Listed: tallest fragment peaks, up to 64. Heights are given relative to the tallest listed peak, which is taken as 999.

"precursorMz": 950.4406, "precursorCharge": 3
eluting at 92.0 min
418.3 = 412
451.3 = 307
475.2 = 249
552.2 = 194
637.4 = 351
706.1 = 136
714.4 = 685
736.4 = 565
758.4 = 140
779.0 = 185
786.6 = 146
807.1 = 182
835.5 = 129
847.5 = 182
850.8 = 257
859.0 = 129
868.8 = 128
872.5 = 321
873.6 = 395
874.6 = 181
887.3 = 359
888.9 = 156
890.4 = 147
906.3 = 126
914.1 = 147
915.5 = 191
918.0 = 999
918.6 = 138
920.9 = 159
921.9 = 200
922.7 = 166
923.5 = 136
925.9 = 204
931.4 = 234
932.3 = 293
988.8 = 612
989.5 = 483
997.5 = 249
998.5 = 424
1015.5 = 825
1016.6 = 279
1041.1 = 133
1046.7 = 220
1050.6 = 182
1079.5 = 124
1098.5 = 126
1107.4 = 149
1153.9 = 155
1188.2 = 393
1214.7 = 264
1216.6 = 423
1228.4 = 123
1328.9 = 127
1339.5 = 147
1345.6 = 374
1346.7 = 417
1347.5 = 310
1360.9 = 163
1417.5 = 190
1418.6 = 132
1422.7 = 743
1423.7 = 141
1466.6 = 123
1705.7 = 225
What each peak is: 418.3 (b1+), 475.2 (y3+), 714.4 (b10++), 736.4 (y17+++), 758.4 (b4+), 779.0 (b11++), 873.6 (b5+), 874.6 (b5+ isotope), 887.3 (y6+), 918.0 (b13++), 931.4 (y14++), 988.8 (y15++), 997.5 (y7-H2O+), 1015.5 (y7+), 1016.6 (y7+ isotope), 1046.7 (y16++), 1188.2 (b17++), 1216.6 (y19++), 1422.7 (y10+), 1423.7 (y10+ isotope), 1705.7 (y13+)
Plausible peptides: {"[TMTpro]-LPQDDDRPADEYDQPWEWNR": "secure, 99%"}
Elemental formula: C119[13C]7H178N32[15N]2O42
Calculated mass: 2848.3013 Da
Mass error: -0.5 ppm
Bonds covered: 11 of 19
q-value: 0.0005
Measured neutral mass: 2848.300 Da

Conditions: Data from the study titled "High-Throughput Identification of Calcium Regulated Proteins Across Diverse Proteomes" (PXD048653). Sample from Homo sapiens. The sample: strain: HEK293T; material: cell lysate, soluble fraction after heating; treatment: thermal gradient 42-62 °C (PISA); fraction: 3. Digestion: trypsin. Peptides were fragmented with CID and the spectra were recorded on Orbitrap Eclipse. MS2 resolution: low (0.5 m/z tolerance).